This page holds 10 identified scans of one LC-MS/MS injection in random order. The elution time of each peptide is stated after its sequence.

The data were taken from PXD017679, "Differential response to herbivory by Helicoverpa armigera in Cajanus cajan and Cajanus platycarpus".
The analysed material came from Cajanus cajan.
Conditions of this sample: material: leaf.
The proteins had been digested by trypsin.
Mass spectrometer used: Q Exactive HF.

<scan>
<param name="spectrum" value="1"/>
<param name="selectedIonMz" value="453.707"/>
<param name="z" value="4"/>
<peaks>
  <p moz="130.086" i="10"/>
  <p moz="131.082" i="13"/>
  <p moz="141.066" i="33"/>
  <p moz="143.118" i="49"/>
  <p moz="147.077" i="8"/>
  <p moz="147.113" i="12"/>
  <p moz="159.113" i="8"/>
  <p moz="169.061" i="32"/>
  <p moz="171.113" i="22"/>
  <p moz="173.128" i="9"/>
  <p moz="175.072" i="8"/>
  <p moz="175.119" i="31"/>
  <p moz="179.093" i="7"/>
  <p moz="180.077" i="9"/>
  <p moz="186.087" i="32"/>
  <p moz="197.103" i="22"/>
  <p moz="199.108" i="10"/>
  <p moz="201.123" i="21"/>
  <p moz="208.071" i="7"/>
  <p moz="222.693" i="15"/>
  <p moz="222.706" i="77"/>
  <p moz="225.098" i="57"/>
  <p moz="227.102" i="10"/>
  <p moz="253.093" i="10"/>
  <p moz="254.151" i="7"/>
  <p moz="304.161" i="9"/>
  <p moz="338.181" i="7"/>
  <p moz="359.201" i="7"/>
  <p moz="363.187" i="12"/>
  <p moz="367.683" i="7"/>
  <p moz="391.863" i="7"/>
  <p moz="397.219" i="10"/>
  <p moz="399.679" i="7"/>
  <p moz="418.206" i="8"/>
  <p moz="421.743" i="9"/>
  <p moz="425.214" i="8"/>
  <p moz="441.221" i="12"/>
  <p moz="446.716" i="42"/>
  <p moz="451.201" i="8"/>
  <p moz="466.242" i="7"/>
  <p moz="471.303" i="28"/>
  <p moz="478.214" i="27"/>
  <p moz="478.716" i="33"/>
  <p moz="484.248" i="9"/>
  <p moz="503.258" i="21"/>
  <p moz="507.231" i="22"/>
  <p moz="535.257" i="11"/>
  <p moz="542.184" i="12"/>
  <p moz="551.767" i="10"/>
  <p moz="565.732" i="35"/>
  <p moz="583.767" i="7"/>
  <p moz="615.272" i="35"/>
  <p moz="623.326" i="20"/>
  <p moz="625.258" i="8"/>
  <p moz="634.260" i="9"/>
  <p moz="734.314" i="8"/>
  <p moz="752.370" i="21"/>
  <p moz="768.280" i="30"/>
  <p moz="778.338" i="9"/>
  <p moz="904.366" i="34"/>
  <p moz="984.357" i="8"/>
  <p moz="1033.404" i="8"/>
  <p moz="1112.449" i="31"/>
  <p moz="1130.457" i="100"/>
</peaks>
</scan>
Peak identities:
ion	m/z
y1-NH3	130.086
a2	143.118
y1	147.113
b2	171.113
internal LSH	338.181
y3	363.187
internal SLSH	425.214
y4	478.214
y10²⁺	565.732
y5	615.272
y11-H2O²⁺	625.258
y11²⁺	634.260
y13²⁺	734.314
y8	904.366
y9	1033.404
y10-H2O	1112.449
y10	1130.457
Proposed peptide: VASSLSHPESSDHDSEK
Assignment confidence: confident, 99%
Next best: -
Retention time: 20.9 min

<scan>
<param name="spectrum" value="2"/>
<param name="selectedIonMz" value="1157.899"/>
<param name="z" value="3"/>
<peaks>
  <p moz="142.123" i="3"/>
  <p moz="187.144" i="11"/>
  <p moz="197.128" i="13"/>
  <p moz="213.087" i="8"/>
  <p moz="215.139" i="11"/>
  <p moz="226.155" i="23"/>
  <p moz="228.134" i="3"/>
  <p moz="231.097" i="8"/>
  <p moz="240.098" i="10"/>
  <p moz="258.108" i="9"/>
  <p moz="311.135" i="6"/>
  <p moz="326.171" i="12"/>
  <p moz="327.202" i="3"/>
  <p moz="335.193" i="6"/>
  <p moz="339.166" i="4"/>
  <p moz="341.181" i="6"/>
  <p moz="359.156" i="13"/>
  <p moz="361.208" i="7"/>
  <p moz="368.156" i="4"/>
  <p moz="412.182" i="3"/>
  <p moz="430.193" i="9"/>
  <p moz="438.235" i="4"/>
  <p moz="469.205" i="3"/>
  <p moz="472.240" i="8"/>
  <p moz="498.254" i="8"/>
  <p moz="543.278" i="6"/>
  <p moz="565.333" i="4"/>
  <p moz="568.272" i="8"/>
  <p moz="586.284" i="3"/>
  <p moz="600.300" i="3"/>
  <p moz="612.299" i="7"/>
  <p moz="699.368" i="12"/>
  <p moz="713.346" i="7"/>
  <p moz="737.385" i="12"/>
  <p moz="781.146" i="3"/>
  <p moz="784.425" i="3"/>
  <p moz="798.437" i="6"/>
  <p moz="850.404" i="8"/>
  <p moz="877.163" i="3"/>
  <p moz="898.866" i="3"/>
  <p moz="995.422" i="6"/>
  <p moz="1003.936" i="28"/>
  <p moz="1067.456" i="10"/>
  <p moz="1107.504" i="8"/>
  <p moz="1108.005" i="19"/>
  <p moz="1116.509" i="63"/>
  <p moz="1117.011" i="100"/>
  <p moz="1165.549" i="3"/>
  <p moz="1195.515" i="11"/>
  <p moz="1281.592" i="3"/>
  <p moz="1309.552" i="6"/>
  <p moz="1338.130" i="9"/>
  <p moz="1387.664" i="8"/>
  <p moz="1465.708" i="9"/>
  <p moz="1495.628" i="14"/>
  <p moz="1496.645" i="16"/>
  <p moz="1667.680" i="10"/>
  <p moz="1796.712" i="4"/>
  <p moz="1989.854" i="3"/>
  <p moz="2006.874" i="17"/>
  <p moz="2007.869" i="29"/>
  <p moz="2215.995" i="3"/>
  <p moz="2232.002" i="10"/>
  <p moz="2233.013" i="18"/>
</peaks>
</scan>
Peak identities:
ion	m/z
a2	187.144
b2-H2O	197.128
internal DP	213.087
b2	215.139
internal PK	226.155
internal AGV	228.134
internal TE	231.097
internal EQ-H2O	240.098
internal EQ	258.108
b3-H2O	326.171
internal AGVV	327.202
y3	335.193
internal DPK	341.181
internal TEQ	359.156
internal TEQA	430.193
internal DPKP	438.235
b4	472.240
y4	498.254
b5	543.278
internal PKPIE	565.333
b6	600.300
y5	612.299
b7	699.368
y6	713.346
b8	798.437
y7	850.404
y16²⁺	898.866
y18-NH3²⁺	995.422
y18²⁺	1003.936
y9	1067.456
y20-H2O²⁺	1107.504
y20-NH3²⁺	1108.005
y20²⁺	1116.509
y20²⁺+i	1117.011
y11	1195.515
y12	1309.552
y13	1495.628
y13+i	1496.645
y15	1667.680
y16	1796.712
y18-NH3	1989.854
y18	2006.874
y18+i	2007.869
y20	2232.002
y20+i	2233.013
Proposed peptide: ITEQAGVVLTLDPKPIEGDWNGAGC(+57.02)HTNYSTK
Assignment confidence: confident, 99%
Next best: -
Retention time: 79.6 min

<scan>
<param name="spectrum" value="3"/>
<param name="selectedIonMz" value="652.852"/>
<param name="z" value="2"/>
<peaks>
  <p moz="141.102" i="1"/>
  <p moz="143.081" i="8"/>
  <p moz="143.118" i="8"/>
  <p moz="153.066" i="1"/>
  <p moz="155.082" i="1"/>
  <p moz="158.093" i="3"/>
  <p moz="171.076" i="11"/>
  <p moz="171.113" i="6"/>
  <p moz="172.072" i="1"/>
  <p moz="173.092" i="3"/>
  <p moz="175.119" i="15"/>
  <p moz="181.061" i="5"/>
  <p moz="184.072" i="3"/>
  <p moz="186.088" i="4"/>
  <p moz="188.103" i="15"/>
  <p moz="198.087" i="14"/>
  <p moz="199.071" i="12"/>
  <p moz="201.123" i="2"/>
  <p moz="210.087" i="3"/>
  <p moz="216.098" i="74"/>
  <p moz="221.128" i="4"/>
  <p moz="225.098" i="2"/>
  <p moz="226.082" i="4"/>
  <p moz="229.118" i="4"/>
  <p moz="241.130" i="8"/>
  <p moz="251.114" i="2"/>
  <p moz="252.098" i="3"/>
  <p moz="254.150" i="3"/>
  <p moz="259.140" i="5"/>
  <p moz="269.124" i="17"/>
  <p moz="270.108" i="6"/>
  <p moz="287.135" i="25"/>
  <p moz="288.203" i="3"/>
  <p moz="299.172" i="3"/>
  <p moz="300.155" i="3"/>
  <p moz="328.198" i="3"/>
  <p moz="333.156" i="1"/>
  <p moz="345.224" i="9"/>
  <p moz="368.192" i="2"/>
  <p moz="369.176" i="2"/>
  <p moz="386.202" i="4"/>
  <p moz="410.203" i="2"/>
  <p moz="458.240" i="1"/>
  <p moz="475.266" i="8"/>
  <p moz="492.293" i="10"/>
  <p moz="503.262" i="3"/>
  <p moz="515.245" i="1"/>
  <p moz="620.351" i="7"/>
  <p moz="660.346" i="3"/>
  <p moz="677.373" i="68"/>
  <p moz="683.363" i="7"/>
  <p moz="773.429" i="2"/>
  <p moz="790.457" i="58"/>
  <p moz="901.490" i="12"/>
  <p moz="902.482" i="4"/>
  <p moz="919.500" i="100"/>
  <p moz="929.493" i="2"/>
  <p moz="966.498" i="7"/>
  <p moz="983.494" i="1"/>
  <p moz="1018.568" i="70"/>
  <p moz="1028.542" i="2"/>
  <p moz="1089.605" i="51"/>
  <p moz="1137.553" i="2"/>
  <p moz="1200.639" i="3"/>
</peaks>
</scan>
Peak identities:
ion	m/z
internal AV-CO	143.118
internal TA-H2O	155.082
y1-NH3	158.093
internal AV	171.113
internal TA	173.092
y1	175.119
internal GQ	186.088
a2	188.103
b2-H2O	198.087
b2-NH3	199.071
internal VE-CO	201.123
b2	216.098
internal VE	229.118
a3	259.140
b3-H2O	269.124
b3-NH3	270.108
b3	287.135
y2	288.203
internal LGQ	299.172
internal AVE	300.155
y3-NH3	328.198
internal GQF	333.156
y3	345.224
b4-H2O	368.192
b4-NH3	369.176
b4	386.202
y4-NH3	475.266
y4	492.293
b5	515.245
y5	620.351
y6-NH3	660.346
y6	677.373
y7-NH3	773.429
y7	790.457
y8-H2O	901.490
y8	919.500
y9	1018.568
y10	1089.605
Proposed peptide: NTAVELGQFGIR
Assignment confidence: confident, 99%
Next best: -
Retention time: 75.0 min

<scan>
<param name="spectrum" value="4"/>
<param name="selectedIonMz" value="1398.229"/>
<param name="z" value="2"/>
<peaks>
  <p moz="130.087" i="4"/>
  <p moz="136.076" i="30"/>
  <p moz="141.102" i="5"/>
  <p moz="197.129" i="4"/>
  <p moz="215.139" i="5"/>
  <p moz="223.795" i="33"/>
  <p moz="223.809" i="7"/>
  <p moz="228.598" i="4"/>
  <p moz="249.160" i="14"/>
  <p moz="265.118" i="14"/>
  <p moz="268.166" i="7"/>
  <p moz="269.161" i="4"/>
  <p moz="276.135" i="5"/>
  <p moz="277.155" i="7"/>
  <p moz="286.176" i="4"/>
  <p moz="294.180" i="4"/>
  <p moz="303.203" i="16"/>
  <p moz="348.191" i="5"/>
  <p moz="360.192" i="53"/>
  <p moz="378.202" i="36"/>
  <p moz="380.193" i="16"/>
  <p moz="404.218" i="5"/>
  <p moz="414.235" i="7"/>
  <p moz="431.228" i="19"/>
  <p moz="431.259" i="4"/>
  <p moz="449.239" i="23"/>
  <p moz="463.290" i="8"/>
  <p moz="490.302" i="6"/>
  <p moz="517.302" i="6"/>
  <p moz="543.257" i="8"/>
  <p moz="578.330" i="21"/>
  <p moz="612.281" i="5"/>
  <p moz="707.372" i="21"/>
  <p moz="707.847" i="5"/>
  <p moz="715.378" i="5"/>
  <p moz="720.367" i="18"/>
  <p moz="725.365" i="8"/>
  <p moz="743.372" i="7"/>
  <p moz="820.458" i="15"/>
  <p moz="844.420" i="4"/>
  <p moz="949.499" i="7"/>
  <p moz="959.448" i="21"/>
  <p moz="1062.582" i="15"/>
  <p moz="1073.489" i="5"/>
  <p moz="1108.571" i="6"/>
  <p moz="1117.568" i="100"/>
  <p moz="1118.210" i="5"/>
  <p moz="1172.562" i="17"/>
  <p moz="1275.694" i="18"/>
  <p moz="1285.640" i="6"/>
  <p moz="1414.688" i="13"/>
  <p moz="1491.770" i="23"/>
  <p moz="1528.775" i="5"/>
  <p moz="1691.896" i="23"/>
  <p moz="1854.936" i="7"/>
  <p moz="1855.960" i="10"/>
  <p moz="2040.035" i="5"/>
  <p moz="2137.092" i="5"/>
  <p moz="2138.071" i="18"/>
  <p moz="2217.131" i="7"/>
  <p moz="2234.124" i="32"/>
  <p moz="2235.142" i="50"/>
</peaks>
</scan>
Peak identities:
ion	m/z
y1-NH3	130.087
immonium Y	136.076
b2-H2O	197.129
b2	215.139
internal YI-CO	249.160
internal TY	265.118
internal FQ	276.135
internal YI	277.155
y3-NH3	286.176
y3	303.203
internal YIA	348.191
b3-H2O	360.192
b3	378.202
internal PPGQ	380.193
y4-NH3	414.235
y4	431.259
internal TYIA	449.239
internal PPGQY	543.257
y5	578.330
y6	707.372
y7	820.458
y8	949.499
y9	1062.582
y20-H2O²⁺	1108.571
y20²⁺	1117.568
y11	1275.694
y13	1491.770
y15	1691.896
y16	1854.936
y18	2040.035
y19	2137.092
y20	2234.124
y20+i	2235.142
Proposed peptide: ITYIAPPGQYSITDNVLELEFQGVK
Assignment confidence: probable, 95%
Next best: -
Retention time: 110.9 min

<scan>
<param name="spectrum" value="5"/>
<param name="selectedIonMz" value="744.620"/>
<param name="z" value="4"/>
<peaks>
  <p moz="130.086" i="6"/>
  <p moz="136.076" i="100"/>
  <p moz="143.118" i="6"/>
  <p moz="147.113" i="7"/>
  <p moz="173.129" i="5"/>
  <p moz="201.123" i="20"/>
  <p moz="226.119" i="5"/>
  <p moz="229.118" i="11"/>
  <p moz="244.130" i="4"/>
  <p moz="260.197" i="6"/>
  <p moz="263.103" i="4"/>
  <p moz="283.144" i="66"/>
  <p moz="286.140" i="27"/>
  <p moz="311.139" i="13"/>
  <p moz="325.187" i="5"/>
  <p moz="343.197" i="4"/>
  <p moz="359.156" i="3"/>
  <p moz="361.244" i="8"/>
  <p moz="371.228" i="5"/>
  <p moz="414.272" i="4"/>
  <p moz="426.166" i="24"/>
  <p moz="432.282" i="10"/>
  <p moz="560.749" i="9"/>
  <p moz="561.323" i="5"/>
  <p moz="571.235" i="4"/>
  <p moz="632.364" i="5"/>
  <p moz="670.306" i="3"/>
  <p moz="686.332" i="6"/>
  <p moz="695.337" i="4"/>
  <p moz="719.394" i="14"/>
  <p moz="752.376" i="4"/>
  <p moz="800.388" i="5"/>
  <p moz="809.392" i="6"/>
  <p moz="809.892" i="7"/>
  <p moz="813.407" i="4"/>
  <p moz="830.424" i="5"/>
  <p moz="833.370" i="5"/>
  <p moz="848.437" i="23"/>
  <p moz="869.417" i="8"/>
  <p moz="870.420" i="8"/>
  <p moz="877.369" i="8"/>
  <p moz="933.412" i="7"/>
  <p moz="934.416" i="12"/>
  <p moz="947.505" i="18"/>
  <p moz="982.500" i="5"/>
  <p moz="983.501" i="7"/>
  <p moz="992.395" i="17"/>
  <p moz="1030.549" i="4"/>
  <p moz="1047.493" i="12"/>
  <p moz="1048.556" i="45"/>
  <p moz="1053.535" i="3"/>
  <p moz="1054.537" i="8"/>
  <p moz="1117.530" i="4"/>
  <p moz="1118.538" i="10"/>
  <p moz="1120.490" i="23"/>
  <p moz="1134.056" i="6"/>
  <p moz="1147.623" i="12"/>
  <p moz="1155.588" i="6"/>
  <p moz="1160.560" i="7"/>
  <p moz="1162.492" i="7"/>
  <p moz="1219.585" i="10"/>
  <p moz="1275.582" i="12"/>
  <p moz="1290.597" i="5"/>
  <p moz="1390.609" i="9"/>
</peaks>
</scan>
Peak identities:
ion	m/z
y1-NH3	130.086
immonium Y	136.076
y1	147.113
internal VT-CO	173.129
internal VT	201.123
internal DL	229.118
internal DK	244.130
y2	260.197
internal FD	263.103
a2	283.144
internal DLG	286.140
b2	311.139
internal DKV	343.197
internal DDK	359.156
y3	361.244
y4-H2O	414.272
b3	426.166
y4	432.282
y5	561.323
y6	632.364
y7	719.394
y8-H2O	830.424
y8	848.437
y9	947.505
y10-H2O	1030.549
y10	1048.556
y20²⁺	1134.056
y11	1147.623
Proposed peptide: YFDLGLPYRDETDDKVTVESAEATLK
Assignment confidence: confident, 99%
Next best: -
Retention time: 85.8 min

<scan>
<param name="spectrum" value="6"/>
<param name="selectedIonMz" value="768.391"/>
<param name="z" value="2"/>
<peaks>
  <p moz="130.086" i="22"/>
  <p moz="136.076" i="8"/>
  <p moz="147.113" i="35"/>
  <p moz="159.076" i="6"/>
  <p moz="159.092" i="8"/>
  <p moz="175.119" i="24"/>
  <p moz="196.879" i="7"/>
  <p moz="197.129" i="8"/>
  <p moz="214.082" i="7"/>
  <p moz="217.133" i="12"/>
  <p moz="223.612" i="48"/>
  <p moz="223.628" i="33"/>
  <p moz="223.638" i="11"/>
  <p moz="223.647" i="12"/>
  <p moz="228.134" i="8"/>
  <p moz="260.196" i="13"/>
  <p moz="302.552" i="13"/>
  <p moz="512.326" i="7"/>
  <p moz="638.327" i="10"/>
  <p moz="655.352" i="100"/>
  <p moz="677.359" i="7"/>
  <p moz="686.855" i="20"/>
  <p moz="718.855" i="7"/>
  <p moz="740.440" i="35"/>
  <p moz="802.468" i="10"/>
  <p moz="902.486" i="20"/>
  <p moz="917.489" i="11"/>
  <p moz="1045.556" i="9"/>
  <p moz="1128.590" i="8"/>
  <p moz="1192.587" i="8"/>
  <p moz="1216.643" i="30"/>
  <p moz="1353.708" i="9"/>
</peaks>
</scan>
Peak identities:
ion	m/z
y1-NH3	130.086
y1	147.113
b2	197.129
y2	260.196
y13-CH4SO²⁺	686.855
y13²⁺	718.855
y8	802.468
y9	917.489
y10	1045.556
y11-CH4SO	1128.590
y11	1192.587
Proposed peptide: VPFM(+15.99)QDSAAAELLK
Assignment confidence: confident, 99%
Next best: -
Retention time: 75.6 min

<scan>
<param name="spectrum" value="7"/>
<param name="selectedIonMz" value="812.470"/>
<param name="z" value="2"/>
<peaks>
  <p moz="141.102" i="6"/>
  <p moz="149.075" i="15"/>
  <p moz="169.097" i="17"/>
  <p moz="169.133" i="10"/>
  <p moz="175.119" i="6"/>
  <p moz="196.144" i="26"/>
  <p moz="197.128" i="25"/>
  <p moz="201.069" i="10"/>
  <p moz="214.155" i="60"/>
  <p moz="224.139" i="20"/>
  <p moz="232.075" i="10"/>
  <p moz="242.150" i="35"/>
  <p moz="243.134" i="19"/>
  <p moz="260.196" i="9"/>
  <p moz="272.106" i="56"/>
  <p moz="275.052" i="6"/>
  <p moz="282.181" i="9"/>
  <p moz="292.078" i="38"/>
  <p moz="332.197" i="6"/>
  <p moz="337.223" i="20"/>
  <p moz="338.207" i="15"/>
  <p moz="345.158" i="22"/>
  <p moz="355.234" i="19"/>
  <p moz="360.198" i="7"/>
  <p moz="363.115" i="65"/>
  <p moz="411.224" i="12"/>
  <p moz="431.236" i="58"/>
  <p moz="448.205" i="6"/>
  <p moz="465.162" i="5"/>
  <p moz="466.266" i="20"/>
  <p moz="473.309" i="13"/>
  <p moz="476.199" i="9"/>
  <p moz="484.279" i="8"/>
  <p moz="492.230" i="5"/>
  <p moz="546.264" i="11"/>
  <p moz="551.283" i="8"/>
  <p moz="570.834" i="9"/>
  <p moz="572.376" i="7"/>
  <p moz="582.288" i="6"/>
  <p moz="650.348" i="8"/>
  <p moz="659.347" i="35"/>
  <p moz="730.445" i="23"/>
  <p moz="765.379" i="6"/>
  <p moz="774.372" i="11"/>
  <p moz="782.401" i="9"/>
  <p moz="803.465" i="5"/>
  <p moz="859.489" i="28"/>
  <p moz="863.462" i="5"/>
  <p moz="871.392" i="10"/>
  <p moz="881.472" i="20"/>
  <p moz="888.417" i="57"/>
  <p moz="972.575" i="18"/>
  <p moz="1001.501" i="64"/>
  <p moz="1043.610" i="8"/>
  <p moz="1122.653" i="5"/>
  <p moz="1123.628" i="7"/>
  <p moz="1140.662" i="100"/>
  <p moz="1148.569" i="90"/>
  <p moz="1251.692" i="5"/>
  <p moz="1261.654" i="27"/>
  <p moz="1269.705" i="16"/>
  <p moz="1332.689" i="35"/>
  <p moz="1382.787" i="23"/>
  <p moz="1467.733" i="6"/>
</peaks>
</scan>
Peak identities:
ion	m/z
a2	214.155
b2-H2O	224.139
b2	242.150
y2	260.196
internal PAI	282.181
b3-H2O	337.223
b3-NH3	338.207
b3	355.234
internal LEPA	411.224
b4-H2O	466.266
y4	473.309
b4	484.279
y11²⁺	570.834
y5	572.376
y7	730.445
prec-H2O²⁺	803.465
y8	859.489
y9	972.575
y10	1043.610
y11-H2O	1122.653
y11-NH3	1123.628
y11	1140.662
y12-H2O	1251.692
y12	1269.705
y13	1382.787
Proposed peptide: QILEPAIEGTVNVLK
Assignment confidence: confident, 99%
Next best: -
Probable second peptide in the scan: MC(+57.02)ALFINDLDAGAGR [z=2] - y1 175.119, b2 292.078, y4 360.198, b3 363.115, y5 431.236, b4 476.199, y6 546.264, y7 659.347, y8 774.372, y9 888.417, y10 1001.501, y11 1148.569, y12 1261.654, y13 1332.689
Retention time: 87.1 min

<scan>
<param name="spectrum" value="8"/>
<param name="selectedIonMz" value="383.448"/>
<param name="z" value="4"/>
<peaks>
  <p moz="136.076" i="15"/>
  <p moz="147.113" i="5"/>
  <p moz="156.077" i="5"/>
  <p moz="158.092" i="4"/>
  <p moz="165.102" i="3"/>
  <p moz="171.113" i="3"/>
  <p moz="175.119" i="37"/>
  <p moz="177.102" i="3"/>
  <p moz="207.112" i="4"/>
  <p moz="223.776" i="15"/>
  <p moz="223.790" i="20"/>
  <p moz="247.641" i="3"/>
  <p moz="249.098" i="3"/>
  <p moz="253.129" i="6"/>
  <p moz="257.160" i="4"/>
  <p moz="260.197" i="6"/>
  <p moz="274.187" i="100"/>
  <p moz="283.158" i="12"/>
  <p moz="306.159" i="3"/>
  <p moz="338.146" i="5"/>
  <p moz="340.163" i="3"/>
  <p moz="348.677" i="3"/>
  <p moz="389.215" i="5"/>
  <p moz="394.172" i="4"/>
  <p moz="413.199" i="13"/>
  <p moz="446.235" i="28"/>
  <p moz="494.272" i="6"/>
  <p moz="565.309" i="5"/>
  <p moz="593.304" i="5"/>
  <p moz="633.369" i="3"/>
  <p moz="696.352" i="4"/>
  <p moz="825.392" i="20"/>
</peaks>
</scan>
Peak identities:
ion	m/z
y1-NH3	158.092
y1	175.119
b4²⁺	247.641
y2-NH3	257.160
y2	274.187
b5²⁺	283.158
internal EHA	338.146
b6-NH3²⁺	340.163
b6²⁺	348.677
y3	389.215
b7²⁺	413.199
y4	446.235
b4	494.272
b5	565.309
y5	593.304
b6	696.352
b7	825.392
Proposed peptide: KVEHAMELFGDVR
Assignment confidence: confident, 99%
Next best: -
Retention time: 59.4 min

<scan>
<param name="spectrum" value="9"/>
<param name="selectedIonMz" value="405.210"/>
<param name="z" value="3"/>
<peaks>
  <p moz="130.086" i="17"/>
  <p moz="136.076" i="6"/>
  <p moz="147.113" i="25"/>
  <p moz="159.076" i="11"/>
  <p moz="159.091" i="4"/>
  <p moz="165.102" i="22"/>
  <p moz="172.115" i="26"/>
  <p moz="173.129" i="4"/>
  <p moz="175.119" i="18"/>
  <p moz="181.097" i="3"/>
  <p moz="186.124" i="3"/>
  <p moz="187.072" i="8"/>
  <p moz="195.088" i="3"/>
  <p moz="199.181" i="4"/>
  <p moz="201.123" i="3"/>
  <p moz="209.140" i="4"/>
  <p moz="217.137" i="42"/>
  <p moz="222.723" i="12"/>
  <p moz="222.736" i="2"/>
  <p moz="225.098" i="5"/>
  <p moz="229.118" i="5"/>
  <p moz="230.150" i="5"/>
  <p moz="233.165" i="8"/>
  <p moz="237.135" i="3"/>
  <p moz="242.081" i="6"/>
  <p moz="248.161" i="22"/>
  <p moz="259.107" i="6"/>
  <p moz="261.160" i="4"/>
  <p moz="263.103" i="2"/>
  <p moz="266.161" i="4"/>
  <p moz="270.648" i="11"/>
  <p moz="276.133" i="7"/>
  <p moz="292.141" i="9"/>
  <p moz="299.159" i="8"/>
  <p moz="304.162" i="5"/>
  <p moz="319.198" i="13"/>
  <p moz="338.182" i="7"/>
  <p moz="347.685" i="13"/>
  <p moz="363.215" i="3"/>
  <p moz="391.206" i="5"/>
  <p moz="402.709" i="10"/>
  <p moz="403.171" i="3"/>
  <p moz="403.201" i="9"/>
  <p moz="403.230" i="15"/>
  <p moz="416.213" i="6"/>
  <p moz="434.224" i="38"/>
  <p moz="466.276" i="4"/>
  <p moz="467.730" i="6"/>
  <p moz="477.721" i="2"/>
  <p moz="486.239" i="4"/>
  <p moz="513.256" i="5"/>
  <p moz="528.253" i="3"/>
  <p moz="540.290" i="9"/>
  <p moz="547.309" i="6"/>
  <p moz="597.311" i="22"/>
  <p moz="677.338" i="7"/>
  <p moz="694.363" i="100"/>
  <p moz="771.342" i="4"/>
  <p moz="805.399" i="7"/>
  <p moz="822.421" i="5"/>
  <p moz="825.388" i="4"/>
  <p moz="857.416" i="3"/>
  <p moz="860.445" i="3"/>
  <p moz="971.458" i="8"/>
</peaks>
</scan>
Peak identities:
ion	m/z
y1	175.119
internal GH	195.088
internal VE-CO	201.123
internal HV-CO	209.140
a2	217.137
internal VE	229.118
internal LF-CO	233.165
internal HV	237.135
internal LF	261.160
y4²⁺	270.648
internal FQ	276.133
internal PGH	292.141
y5²⁺	299.159
y2	304.162
y6²⁺	347.685
internal PGHV	391.206
y7-H2O²⁺	402.709
y7-NH3²⁺	403.201
y3	403.230
y4	540.290
y5	597.311
y6-NH3	677.338
y6	694.363
y7-NH3	805.399
y7	822.421
Proposed peptide: MLFQPGHVER
Assignment confidence: confident, 99%
Next best: -
Retention time: 49.9 min

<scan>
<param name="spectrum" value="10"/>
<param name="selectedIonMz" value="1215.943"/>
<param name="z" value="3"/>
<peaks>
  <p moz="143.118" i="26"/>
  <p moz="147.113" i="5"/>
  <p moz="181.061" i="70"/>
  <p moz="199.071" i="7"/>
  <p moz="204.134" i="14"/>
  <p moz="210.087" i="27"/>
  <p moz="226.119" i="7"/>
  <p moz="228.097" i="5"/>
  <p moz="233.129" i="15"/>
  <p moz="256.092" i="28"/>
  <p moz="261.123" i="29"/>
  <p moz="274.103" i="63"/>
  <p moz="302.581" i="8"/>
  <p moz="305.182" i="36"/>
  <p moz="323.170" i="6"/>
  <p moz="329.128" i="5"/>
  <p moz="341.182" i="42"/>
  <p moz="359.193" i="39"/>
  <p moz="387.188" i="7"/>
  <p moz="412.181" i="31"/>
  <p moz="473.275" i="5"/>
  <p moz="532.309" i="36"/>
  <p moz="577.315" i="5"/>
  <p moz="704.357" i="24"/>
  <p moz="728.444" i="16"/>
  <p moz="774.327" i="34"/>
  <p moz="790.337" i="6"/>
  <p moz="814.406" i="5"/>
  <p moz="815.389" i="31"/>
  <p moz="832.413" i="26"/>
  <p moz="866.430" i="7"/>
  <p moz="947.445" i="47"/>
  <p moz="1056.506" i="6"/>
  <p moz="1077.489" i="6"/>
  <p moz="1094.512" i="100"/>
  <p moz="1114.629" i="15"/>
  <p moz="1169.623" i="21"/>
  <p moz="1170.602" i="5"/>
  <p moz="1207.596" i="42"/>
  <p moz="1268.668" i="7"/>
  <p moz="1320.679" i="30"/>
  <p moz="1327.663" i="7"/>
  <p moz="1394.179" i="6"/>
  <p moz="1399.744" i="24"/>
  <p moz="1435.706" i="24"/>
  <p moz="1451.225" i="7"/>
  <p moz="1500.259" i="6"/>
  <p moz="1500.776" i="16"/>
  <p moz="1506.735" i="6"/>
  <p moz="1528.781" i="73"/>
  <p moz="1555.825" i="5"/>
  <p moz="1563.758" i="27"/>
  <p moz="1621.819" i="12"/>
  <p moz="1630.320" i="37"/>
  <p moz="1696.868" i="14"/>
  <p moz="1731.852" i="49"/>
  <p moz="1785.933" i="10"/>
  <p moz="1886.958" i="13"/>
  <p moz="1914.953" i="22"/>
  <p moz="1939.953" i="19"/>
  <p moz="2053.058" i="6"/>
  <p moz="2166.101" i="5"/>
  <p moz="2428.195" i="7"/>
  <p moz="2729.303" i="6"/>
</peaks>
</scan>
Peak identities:
ion	m/z
y1	147.113
b2-H2O	199.071
y2	204.134
internal PAG	226.119
internal PY-CO	233.129
b3-H2O	256.092
internal PY	261.123
b3	274.103
y3	305.182
internal PC(+57.02)A	329.128
a4	359.193
b4	387.188
internal PAGAD	412.181
internal IPYV	473.275
y5	532.309
y7	704.357
internal PYVIVR	728.444
y8-H2O	814.406
y8-NH3	815.389
y8	832.413
y17²⁺	866.430
y9	947.445
y10-NH3	1077.489
y10	1094.512
b10	1114.629
y11	1207.596
y12	1320.679
y26²⁺	1394.179
y13	1435.706
y14	1506.735
b14	1555.825
y15	1563.758
y30-NH3²⁺	1621.819
y30²⁺	1630.320
y17	1731.852
b16	1785.933
a17	1886.958
b17	1914.953
Proposed peptide: ESGIPYVIVRPC(+57.02)ALTEEPAGADLIFDQGDNITGK
Assignment confidence: confident, 99%
Next best: -
Retention time: 104.9 min